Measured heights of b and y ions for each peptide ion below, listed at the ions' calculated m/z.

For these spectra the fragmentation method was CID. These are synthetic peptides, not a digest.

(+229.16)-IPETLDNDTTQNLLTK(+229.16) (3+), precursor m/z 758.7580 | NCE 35
343.254 / 207 b1, 376.276 / 482 y1, 473.300 / 34 y6^2, 477.323 / 999 y2, 569.350 / 69 b3, 590.407 / 930 y3, 670.397 / 34 b4, 688.883 / 138 y10^2
703.492 / 138 y4, 783.481 / 138 b5, 817.534 / 172 y5, 898.508 / 69 b6, 945.593 / 69 y6, 966.510 / 34 y15^2, 1012.551 / 69 b7, 1127.578 / 34 b8
1228.626 / 69 b9, 1329.674 / 69 b10, 1457.732 / 34 b11

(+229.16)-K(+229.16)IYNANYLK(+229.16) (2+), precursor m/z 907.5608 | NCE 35
376.276 / 739 y1, 489.360 / 450 y2, 524.831 / 30 b5^2, 581.853 / 350 b6^2, 587.428 / 999 b1, 652.423 / 360 y3, 663.385 / 220 b7^2, 700.512 / 500 b2
719.927 / 340 b8^2, 766.466 / 320 y4, 837.503 / 370 y5, 863.576 / 400 b3, 951.546 / 350 y6, 977.618 / 430 b4, 1048.656 / 230 b5, 1114.609 / 739 y7
1162.698 / 450 b6, 1227.693 / 909 y8, 1325.762 / 519 b7, 1438.846 / 739 b8

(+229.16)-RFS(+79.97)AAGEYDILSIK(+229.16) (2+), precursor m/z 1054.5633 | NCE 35
376.276 / 470 y1, 386.271 / 80 b1, 489.360 / 150 y2, 514.742 / 20 b7^2, 533.340 / 60 b2, 576.392 / 280 y3, 605.350 / 20 y8^2, 653.787 / 30 b9^2
669.379 / 20 y10^2, 689.476 / 180 y4, 700.338 / 30 b3, 710.329 / 20 b10^2, 766.871 / 40 b11^2, 771.375 / 50 b4, 788.397 / 30 y12^2, 802.560 / 999 y5
810.387 / 20 b12^2, 842.412 / 170 b5, 866.929 / 599 b13^2, 899.434 / 140 b6, 917.587 / 240 y6, 1028.476 / 180 b7, 1080.650 / 270 y7, 1191.540 / 110 b8
1209.693 / 310 y8, 1266.714 / 290 y9, 1306.567 / 380 b9, 1337.751 / 220 y10, 1408.788 / 360 y11, 1419.651 / 80 b10, 1532.735 / 110 b11, 1575.787 / 40 y12
1619.767 / 10 b12, 1722.855 / 40 y13, 1732.851 / 120 b13

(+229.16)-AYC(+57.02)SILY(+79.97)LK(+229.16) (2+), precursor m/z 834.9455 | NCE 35
301.207 / 519 b1, 376.276 / 999 y1, 464.271 / 689 b2, 489.360 / 709 y2, 523.298 / 10 y6^2, 603.314 / 20 y7^2, 624.301 / 649 b3, 684.845 / 40 y8^2
711.333 / 749 b4, 732.389 / 809 y3, 824.417 / 749 b5, 845.474 / 929 y4, 937.501 / 809 b6, 958.558 / 609 y5, 1045.590 / 699 y6, 1180.531 / 689 b7
1205.620 / 120 y7, 1293.615 / 759 b8, 1368.684 / 500 y8

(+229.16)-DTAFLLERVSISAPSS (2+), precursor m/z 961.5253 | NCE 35
290.135 / 80 y3, 345.197 / 160 b1, 361.172 / 30 y4, 446.245 / 60 b2, 448.204 / 10 y5, 517.282 / 110 b3, 573.312 / 10 y11^2, 588.335 / 100 b8^2
629.854 / 30 y12^2, 637.869 / 50 b9^2, 648.320 / 20 y7, 664.350 / 240 b4, 681.385 / 170 b10^2, 737.927 / 270 b11^2, 738.906 / 60 y14^2, 747.388 / 30 y8
777.434 / 220 b5, 781.443 / 599 b12^2, 789.430 / 20 y15^2, 816.962 / 999 b13^2, 865.488 / 140 b14^2, 890.518 / 190 b6, 903.489 / 240 y9, 909.004 / 390 b15^2
1019.561 / 170 b7, 1032.532 / 120 y10, 1145.616 / 150 y11, 1175.662 / 40 b8, 1258.700 / 150 y12, 1274.731 / 60 b9, 1361.763 / 50 b10, 1405.769 / 120 y13
1474.847 / 110 b11, 1476.806 / 100 y14, 1561.879 / 70 b12, 1577.853 / 140 y15, 1632.916 / 180 b13

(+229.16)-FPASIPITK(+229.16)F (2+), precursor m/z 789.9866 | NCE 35
377.239 / 370 b1, 474.291 / 20 b2, 517.826 / 10 y7^2, 523.344 / 50 y2, 545.328 / 50 b3, 601.871 / 20 y9^2, 624.392 / 120 y3, 632.361 / 220 b4
707.447 / 190 b9^2, 737.476 / 20 y4, 745.445 / 330 b5, 834.529 / 919 y5, 842.497 / 10 b6, 947.613 / 80 y6, 955.581 / 50 b7, 1034.645 / 90 y7
1056.629 / 20 b8, 1105.682 / 30 y8, 1202.735 / 999 y9

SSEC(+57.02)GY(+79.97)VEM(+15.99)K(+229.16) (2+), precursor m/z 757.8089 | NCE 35
304.114 / 20 b3, 376.276 / 450 y1, 464.145 / 90 b4, 497.730 / 20 y5^2, 521.166 / 30 b5, 523.311 / 350 y2, 526.240 / 50 y6^2, 606.256 / 999 y7^2
652.354 / 759 y3, 670.777 / 470 y8^2, 714.293 / 220 y9^2, 751.422 / 330 y4, 764.196 / 50 b6, 863.264 / 260 b7, 992.307 / 120 b8, 994.452 / 210 y5
1051.473 / 490 y6, 1139.342 / 130 b9, 1211.504 / 40 y7, 1340.547 / 10 y8

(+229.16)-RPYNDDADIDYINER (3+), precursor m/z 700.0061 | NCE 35
304.162 / 20 y2, 380.719 / 50 b4^2, 386.271 / 30 b1, 418.204 / 30 y3, 438.232 / 440 b5^2, 495.746 / 589 b6^2, 531.289 / 100 y4, 588.778 / 999 b8^2
645.320 / 80 b9^2, 646.387 / 50 b3, 702.833 / 50 b10^2, 784.365 / 150 b11^2, 809.379 / 170 y6, 840.907 / 40 b12^2, 875.457 / 20 b5, 897.928 / 70 b13^2
922.463 / 230 y7, 962.450 / 140 b14^2, 990.484 / 10 b6, 1037.490 / 40 y8, 1061.521 / 10 b7, 1108.527 / 190 y9, 1176.548 / 20 b8, 1223.554 / 130 y10